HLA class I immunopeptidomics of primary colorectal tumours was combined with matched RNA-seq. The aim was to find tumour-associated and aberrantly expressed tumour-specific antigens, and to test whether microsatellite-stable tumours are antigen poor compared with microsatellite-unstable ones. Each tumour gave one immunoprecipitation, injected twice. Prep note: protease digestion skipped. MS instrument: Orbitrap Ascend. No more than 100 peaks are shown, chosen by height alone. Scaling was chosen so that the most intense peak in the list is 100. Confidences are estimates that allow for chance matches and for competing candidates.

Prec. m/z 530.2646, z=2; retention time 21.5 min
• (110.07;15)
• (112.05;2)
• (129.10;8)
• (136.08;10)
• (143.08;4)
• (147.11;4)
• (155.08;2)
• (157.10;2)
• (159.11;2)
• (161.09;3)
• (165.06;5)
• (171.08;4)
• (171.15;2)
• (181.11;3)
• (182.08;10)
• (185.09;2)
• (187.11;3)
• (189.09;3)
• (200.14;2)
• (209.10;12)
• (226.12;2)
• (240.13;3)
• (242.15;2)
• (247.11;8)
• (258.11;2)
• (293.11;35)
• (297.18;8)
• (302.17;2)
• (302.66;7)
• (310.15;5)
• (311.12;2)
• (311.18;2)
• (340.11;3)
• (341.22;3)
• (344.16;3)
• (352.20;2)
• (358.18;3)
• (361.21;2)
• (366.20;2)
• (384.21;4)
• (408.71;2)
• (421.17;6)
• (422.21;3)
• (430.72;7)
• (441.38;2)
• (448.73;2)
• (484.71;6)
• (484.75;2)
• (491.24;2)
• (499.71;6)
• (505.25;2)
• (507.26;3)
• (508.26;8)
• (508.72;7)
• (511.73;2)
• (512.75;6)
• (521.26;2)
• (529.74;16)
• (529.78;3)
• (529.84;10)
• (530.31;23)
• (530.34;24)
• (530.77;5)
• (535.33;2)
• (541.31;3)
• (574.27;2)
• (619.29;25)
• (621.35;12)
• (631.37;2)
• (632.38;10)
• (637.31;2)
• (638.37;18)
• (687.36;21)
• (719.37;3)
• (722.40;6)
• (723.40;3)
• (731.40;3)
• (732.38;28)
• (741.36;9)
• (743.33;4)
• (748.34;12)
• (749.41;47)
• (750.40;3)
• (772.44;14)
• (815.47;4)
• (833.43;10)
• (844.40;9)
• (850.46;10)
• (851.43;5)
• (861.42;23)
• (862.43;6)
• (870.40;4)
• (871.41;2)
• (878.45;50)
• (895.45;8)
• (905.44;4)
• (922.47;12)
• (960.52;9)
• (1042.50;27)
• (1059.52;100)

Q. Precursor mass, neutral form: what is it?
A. Take the m/z, subtract 1.00728, multiply what remains by 2, and you get 1058.515 Da.

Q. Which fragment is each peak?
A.
110.07,imm. H
136.08,imm. Y
181.11,a_2
182.08,y_1
200.14,int. AK
209.10,b_2
242.15,int. LQ
258.11,int. QE
293.11,y_2-H2O
302.17,b_6-H2O^2
302.66,b_6-NH3^2
311.12,y_2
311.18,b_6^2
366.20,b_7-H2O^2
421.17,y_3-H2O
430.72,b_8-H2O^2
491.24,b_5-NH3
508.26,b_5
521.26,prec-H2O^2
621.35,b_6
731.40,b_7-H2O
732.38,b_7-NH3
749.41,b_7
850.46,a_8
851.43,y_7
861.42,b_8-NH3
862.43,b_8-NH3 isotope
878.45,b_8
905.44,y_8-NH3
922.47,y_8
1059.52,prec

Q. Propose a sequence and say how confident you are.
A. {"HAKGNLQEY": "confident, 99%"}

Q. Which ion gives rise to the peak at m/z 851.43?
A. m/z 851.43 is labelled y_7, which refers to the last 7 residues (KGNLQEY), charge 1+.

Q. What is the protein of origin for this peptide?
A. TGF-beta receptor type-2 (TGFBR2, P37173), residues 328 to 336.